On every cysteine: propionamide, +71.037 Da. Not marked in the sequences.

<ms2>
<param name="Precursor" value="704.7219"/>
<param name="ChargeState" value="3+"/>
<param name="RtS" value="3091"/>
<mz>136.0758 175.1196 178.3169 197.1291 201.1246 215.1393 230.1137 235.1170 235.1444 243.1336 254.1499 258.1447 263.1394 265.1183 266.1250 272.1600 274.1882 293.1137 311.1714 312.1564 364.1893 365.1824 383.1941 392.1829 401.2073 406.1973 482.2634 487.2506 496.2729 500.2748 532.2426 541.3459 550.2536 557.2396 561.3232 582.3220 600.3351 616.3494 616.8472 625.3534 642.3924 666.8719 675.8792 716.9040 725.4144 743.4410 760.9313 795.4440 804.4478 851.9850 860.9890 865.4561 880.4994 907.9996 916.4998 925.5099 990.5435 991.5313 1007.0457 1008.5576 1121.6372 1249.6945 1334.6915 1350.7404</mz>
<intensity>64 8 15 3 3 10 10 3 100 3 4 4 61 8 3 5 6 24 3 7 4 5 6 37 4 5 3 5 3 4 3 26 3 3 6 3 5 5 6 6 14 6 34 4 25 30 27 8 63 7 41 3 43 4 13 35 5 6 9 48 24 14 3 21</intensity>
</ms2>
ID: VYELSAVTQIQHTTPAVVR - 0.99
Calculated monoisotopic mass: 2111.1375 Da
Precursor mass error: +3.0 ppm
Explained intensity: 92%
Bond coverage: 16 of 18
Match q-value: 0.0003
Measured neutral mass: 2111.144 Da
Order not shown by the fragments: P15-V17
Identified fragments:
  175.1196 y1
  274.1882 y2
  541.3459 y5
  642.3924 y6
  743.4410 y7
  880.4994 y8
  1008.5576 y9
  1121.6372 y10
  561.3232 y10^2
  1249.6945 y11
  625.3534 y11^2
  1350.7404 y12
  675.8792 y12^2
  725.4144 y13^2
  760.9313 y14^2
  804.4478 y15^2
  860.9890 y16^2
  925.5099 y17^2
  1007.0457 y18^2
  263.1394 b2
  392.1829 b3
  990.5435 y9-18
  991.5313 y9-17
  496.2729 y9-17^2
  616.3494 y11-18^2
  616.8472 y11-17^2
  666.8719 y12-18^2
  716.9040 y13-17^2
  795.4440 y15-18^2
  851.9850 y16-18^2
  916.4998 y17-18^2
  487.2506 b4-18
  235.1444 a2
  364.1893 a3
  201.1246 int. LS
  215.1393 int. EL-28
  230.1137 int. TQ
  243.1336 int. EL
  254.1499 int. LSA-18
  258.1447 int. SAV
  265.1183 int. YE-28
  266.1250 int. QH
  272.1600 int. LSA
  293.1137 int. YE
  406.1973 int. YEL
  136.0758 Imm-Y

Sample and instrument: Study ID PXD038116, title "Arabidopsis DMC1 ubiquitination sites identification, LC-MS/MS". Experimental condition: organism: Arabidopsis thaliana; material: recombinant DMC1 protein purified from Escherichia coli; treatment: in vitro ubiquitination assay. Protein cleavage by trypsin. Analysis was carried out on Orbitrap Fusion Lumos.